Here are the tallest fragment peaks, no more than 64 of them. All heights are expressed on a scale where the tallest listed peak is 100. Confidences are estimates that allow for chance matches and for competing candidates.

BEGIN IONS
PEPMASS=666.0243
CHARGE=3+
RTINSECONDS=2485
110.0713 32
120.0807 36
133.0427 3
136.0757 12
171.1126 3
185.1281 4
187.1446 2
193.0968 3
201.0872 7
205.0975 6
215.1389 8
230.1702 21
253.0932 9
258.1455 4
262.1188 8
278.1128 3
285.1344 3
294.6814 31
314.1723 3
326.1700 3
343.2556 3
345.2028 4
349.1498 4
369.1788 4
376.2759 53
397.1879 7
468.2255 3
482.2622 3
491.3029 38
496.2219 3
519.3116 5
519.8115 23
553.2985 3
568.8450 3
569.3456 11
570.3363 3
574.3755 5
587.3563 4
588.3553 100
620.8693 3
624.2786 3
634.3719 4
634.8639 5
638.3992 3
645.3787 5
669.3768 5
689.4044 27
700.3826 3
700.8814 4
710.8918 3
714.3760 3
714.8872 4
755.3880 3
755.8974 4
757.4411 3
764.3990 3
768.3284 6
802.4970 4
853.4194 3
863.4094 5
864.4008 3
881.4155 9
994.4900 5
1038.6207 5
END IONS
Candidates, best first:
- FGGYAQSGLLAEITPDK[+229.1629] 99%
Calculated mass: 1995.0516 Da; Share of listed intensity explained: 68%; Bonds covered: 10 of 16; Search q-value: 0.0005; Neutral mass: 1995.051 Da; Order not fixed by the main ion series: F1-G2, Y4-A5, S7-G8, L10-I13
Fragment assignments: Imm-F (120.0807); Imm-Y (136.0757); int(GL) (171.1126); int(LA) (185.1281); int(IT-CO) (187.1446); int(AE) (201.0872); b2 (205.0975); int(IT) (215.1389); intact tag (230.1702); int(SGL) (258.1455); b3 (262.1188); int(GGY) (278.1128); y3++ (294.6814); int(LAE) (314.1723); y4++ (345.2028); int(GGYA) (349.1498); y1 (376.2759); a5 (468.2255); y2 (491.3029); b5 (496.2219); y3 (588.3553); b6 (624.2786); y10-H2O++ (634.3719); y10-NH3++ (634.8639); y4 (689.4044); b8 (768.3284); a9 (853.4194); b9-H2O (863.4094); b9 (881.4155)

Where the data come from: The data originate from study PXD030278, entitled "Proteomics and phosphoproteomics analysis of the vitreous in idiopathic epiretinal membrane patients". This sample is of Homo sapiens origin. The sample: material: vitreous humor. Proteins were subjected to digestion with trypsin. Instrument and fragmentation method: Orbitrap Exploris 480, HCD.